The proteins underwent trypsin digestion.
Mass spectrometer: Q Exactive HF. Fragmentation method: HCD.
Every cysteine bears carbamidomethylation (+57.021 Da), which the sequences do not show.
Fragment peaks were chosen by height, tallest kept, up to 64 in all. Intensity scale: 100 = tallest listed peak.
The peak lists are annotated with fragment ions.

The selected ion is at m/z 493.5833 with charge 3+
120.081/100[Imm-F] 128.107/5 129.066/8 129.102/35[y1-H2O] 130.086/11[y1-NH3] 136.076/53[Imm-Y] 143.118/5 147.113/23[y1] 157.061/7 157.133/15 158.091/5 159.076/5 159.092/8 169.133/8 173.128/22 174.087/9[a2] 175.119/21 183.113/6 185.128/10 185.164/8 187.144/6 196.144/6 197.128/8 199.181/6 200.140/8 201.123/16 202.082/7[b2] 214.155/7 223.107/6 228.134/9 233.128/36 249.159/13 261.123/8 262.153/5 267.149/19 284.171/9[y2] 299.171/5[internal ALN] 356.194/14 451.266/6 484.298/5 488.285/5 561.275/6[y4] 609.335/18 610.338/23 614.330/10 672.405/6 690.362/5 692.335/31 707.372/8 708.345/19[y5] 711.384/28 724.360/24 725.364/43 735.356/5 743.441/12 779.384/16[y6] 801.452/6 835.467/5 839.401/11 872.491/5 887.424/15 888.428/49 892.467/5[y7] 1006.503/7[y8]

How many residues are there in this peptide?
Number of residues: 13.

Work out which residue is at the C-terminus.
It is lysine (K).

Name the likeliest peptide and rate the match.
NSSALNLAFNYHK
P(correct): 99%

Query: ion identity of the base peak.
You are looking at Imm-F at m/z 120.081, which corresponds to the immonium ion of phenylalanine.

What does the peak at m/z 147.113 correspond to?
The signal at m/z 147.113 corresponds to y1, namely the last residue (K), charge 1+.

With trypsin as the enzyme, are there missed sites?
No site was missed.